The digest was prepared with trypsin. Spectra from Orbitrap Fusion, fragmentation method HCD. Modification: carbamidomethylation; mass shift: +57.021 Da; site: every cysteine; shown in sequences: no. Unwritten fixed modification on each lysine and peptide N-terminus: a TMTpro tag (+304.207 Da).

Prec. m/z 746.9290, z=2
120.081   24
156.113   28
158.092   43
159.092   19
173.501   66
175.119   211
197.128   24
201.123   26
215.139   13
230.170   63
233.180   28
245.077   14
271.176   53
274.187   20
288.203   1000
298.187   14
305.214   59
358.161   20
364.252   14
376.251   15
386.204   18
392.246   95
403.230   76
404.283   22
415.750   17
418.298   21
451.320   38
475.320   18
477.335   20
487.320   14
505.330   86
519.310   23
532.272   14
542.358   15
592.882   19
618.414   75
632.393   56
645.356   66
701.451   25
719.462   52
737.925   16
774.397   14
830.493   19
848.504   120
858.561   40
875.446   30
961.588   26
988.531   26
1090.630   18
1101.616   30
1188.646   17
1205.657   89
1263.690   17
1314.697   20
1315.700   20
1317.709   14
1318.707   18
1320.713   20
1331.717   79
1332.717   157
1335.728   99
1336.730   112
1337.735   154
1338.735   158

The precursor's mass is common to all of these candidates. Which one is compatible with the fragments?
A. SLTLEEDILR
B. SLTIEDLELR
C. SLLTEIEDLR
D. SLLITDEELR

SLLTEIEDLR, choice C.

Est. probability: 99%
Annotated peaks:
158.092: y1-NH3
175.119: y1
197.128: internal-LT-H2O
215.139: internal-LT
245.077: internal-ED
271.176: y2-NH3
288.203: y2
305.214: whole tag
358.161: internal-IED
364.252: a1
386.204: y3-NH3
392.246: b1
403.230: y3
477.335: a2
487.320: b2-H2O
505.330: b2
532.272: y4
618.414: b3
645.356: y5
701.451: b4-H2O
719.462: b4
737.925: p-H2O++
774.397: y6
830.493: b5-H2O
848.504: b5
875.446: y7
961.588: b6
988.531: y8
1090.630: b7
1101.616: y9
1205.657: b8